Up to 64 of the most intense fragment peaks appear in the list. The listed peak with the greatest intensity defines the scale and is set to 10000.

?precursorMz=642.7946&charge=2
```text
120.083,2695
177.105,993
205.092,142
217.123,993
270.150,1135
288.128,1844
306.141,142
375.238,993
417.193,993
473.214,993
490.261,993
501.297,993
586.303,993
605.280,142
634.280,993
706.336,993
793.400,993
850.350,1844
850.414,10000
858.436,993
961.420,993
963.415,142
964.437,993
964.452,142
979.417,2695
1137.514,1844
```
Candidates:
1) FGTEGSTDDSLR, 0.90
Modifications: none
Formula: C52H81N15O23
Monoisotopic mass: 1283.5630 Da
Precursor error: +9.1 ppm
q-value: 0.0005
Observed mass: 1283.575 Da
Order not shown by the fragments: S10-R12
Fragment annotation: 120.083 immonium F, 177.105 a(2), 205.092 b(2), 288.128 b(3)-H2O, 306.141 b(3), 375.238 y(3), 417.193 b(4)-H2O, 490.261 y(4), 605.280 y(5), 634.280 precursor-NH3++, 706.336 y(6), 793.400 y(7), 850.414 y(8), 961.420 y(9)-H2O, 979.417 y(9), 1137.514 y(11)

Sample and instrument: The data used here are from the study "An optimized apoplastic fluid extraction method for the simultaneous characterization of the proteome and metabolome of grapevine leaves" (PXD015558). The origin of the sample is Vitis vinifera. Sample conditions: material: leaf apoplastic fluid; extract: apoplastic proteins, methanol/ammonium acetate precipitated, in-gel trypsin digest. Protease for the digest: trypsin. Mass spectrometer: TripleTOF 6600.